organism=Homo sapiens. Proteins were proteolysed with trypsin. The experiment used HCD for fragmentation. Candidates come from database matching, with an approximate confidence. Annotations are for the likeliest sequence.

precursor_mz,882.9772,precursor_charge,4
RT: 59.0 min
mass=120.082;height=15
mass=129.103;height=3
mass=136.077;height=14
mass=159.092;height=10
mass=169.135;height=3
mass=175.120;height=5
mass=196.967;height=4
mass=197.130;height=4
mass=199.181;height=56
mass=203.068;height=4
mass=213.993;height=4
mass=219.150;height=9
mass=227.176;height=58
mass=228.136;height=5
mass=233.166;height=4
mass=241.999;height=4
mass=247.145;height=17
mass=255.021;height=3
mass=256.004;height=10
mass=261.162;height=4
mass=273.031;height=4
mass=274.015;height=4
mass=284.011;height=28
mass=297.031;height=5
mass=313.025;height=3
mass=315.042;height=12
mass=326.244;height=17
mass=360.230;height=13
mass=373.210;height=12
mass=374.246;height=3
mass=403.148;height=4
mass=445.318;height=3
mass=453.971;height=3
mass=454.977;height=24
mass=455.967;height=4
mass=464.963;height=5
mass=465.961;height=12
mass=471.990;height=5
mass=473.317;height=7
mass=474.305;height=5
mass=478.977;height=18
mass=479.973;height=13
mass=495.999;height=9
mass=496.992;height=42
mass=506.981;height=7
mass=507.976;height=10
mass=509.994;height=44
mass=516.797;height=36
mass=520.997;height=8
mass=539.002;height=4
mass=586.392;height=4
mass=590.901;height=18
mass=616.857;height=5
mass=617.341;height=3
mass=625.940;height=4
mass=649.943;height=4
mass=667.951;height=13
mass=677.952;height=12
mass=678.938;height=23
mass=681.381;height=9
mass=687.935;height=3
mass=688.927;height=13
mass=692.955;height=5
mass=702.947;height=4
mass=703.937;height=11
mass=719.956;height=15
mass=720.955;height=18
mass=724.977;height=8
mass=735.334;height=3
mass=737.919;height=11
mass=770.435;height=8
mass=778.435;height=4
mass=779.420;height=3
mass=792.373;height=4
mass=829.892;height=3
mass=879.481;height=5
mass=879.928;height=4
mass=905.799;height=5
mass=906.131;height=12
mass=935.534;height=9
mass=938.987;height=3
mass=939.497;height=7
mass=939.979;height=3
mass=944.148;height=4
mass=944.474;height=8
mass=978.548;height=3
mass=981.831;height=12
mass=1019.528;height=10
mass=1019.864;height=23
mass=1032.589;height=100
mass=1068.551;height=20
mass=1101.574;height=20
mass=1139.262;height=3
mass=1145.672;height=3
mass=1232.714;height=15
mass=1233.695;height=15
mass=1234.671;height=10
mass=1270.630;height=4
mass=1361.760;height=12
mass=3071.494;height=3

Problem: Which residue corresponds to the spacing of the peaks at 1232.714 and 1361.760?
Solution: The match is glutamate (E): gap 129.046, residue mass 129.043.

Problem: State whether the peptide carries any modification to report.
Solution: Negative.

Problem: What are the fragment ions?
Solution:
120.082: Imm-F
136.077: Imm-Y
175.120: y1
199.181: a2
203.068: int. SD
219.150: int. VF-CO
227.176: b2
233.166: int. FL-CO
247.145: int. VF
261.162: int. FL
326.244: b3
360.230: int. LVF
374.246: int. FLL
403.148: int. SDEA
445.318: a4
473.317: b4
474.305: y4
516.797: y9²⁺
586.392: b5
616.857: y11²⁺
681.381: y12²⁺
737.919: y13²⁺
905.799: y24³⁺
906.131: y24³⁺ iso1
935.534: y8
938.987: y17²⁺
944.148: y25³⁺
944.474: y25³⁺ iso1
981.831: y26³⁺
1019.528: y27³⁺
1019.864: y27³⁺ iso1
1032.589: y9
1068.551: y28³⁺
1101.574: y29³⁺
1139.262: y30³⁺
1145.672: y10
1232.714: y11
1361.760: y12

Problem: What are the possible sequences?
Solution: LLVFLLDGFRSDYISDEALESLPGFKEIVSR
Probability: 0.99

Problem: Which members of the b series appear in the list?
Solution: b2, b3, b4 and b5.

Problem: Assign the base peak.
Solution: m/z 1032.589 is due to y9, that is, the last 9 residues (PGFKEIVSR), charge 1+.

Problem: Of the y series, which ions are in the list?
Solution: y1, y4, y8, y9, y10, y11, y12, y13, y17, y24, y25, y26, y27, y28, y29 and y30.